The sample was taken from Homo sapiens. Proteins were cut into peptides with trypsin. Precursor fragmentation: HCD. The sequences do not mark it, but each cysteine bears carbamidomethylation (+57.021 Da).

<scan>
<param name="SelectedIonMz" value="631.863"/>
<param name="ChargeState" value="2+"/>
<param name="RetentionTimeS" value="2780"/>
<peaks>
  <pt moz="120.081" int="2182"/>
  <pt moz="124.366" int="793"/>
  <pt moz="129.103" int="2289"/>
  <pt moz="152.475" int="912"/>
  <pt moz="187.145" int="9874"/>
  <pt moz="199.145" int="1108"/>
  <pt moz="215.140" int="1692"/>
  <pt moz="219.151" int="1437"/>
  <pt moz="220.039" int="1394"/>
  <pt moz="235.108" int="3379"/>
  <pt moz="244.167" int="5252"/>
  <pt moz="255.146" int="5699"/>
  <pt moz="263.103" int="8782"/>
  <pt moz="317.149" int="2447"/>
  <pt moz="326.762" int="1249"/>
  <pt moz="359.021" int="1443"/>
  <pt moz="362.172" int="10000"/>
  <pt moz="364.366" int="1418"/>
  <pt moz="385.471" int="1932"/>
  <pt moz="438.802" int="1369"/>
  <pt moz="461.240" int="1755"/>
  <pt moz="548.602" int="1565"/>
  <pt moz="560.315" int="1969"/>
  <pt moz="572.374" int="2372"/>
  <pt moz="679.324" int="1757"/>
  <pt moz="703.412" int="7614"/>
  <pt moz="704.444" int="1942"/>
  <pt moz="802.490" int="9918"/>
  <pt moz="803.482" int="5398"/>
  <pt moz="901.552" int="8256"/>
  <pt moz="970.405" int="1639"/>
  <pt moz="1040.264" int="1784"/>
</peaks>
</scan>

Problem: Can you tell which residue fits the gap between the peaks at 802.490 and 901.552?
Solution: The residue matching the gap of 99.062 is valine (V), residue mass 99.068.

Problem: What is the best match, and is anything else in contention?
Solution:
1. N(+0.98)FVVVMVTKPK, probability 99%

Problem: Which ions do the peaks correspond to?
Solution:
244.17 y2
572.37 y5
703.41 y6
802.49 y7
901.55 y8
263.10 b2
362.17 b3
461.24 b4
560.32 b5
129.10 y1-18
235.11 a2
199.15 internal-VV
120.08 immonium F

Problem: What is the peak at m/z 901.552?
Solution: The annotation at m/z 901.552 is y8, which stands for the last 8 residues (VVMVTKPK), charge 1+.

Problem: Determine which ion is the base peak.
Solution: Ion: b3. m/z: 362.172. Corresponds to the first 3 residues (NFV), charge 1+.

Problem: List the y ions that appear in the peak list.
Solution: y2, y5, y6, y7 and y8.

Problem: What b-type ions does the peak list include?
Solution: b2, b3, b4 and b5.